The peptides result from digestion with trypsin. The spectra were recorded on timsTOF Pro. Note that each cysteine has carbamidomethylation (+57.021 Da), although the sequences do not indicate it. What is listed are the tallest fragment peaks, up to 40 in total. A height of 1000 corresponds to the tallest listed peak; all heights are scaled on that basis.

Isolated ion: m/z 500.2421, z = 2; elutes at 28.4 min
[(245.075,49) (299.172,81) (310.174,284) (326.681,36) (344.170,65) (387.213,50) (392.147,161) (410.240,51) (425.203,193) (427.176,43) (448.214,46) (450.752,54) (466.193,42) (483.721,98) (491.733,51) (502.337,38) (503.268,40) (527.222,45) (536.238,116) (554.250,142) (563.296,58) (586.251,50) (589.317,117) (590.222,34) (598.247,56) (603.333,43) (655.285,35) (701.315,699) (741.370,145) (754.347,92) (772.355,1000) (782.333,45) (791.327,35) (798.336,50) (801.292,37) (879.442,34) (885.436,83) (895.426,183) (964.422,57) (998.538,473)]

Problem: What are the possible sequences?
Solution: NLAFEDYK, almost certain

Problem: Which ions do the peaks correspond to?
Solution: 245.08 (ED internal), 299.17 (b_3), 310.17 (y_2), 392.15 (FED internal), 425.20 (y_3), 491.73 (parent-NH3++), 536.24 (y_4-H2O), 554.25 (y_4), 701.32 (y_5), 754.35 (y_6-H2O), 772.36 (y_6), 885.44 (y_7)

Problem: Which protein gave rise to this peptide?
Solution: Predicted amidohydrolase (SAMN05444388_10864, A0A1M5R9G8), residues 26 to 33.

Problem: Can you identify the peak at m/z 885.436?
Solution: The ion observed at m/z 885.436 is y_7. It represents the last 7 residues (LAFEDYK), charge 1+.

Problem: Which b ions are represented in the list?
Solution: b3.